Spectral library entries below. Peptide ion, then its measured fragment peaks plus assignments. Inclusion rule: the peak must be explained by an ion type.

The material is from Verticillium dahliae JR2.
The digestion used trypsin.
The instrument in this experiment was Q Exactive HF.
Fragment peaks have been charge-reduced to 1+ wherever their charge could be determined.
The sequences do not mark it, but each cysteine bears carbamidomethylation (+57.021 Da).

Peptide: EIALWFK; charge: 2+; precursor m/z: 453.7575
84.045 14 imm(E-H2O)
84.081 13 imm(K-NH3)
86.097 100 imm(L/I)
102.056 8 a1
120.081 6 imm(F)
129.103 16 y1-H2O
130.086 13 y1-NH3
147.113 36 y1
157.134 25 int(IA-CO)
159.092 52 imm(W)
185.129 13 int(IA)
215.139 81 a2
225.123 11 b2-H2O
243.135 6 b2
272.176 3 int(LW-CO)
276.171 9 y2-H2O
294.182 89 y2
296.161 10 b3-H2O
300.170 11 int(LW)
306.160 27 int(WF-CO)
314.174 2 b3
334.157 10 int(WF)
371.209 23 int(ALW)
409.247 1 b4-H2O
447.239 1 int(LWF)
463.233 5 y3-NH3
480.261 75 y3
518.280 4 int(ALWF)
593.345 24 y4
595.328 4 b5-H2O
664.383 52 y5
Match confidence: 99%

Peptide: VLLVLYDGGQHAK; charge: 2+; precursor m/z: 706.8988
110.072 8 imm(H)
129.102 7 y1-H2O
130.086 1 y1-NH3
136.076 7 imm(Y)
147.113 2 y1
185.165 66 a2
199.181 7 int(LL-CO)
209.104 6 int(HA)
213.160 100 b2
218.150 6 y2
227.176 11 int(LL)
326.244 72 b3
355.209 15 y3
397.318 8 a4
425.312 16 b4
439.329 4 int(LLVL)
466.246 2 y4-NH3
489.311 1 int(LVLY)
540.291 4 y5
597.311 33 y6
694.334 1 y7-H2O
695.314 1 y7-NH3
712.338 25 y7
857.389 1 y8-H2O
875.403 62 y8
970.481 2 y9-H2O
971.463 2 y9-NH3
988.485 71 y9
1087.555 37 y10
1200.635 19 y11
Match confidence: 99%

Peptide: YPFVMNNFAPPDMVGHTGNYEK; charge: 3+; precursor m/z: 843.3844
217.134 6 int(PF-CO)
229.091 3 int(NN)
233.127 5 a2
245.129 12 int(PF)
246.092 4 int(MN)
261.122 16 b2
273.118 3 int(TGN)
310.139 22 int(PPD)
344.197 18 int(PFV)
360.134 3 int(MNN)
408.193 14 b3
447.196 3 int(NNFA)
479.267 3 a4
507.260 10 b4
540.251 4 int(PPDMV)
610.279 5 y5
638.301 4 b5
674.299 6 y12(2+)
711.327 21 y6
713.825 7 y13-H2O(2+)
714.309 4 y13-NH3(2+)
735.317 4 b6-NH3
752.353 4 b6
848.384 10 y7
849.370 11 b7-NH3
866.386 23 b7
905.415 35 y8
1004.481 14 y9
1013.448 6 b8
1067.457 4 b9-NH3
1084.485 20 b9
1135.514 5 y10
1250.546 6 y11
1347.605 21 y12
1426.615 4 y13-H2O
1444.651 100 y13
1515.660 4 y14
Match confidence: 95%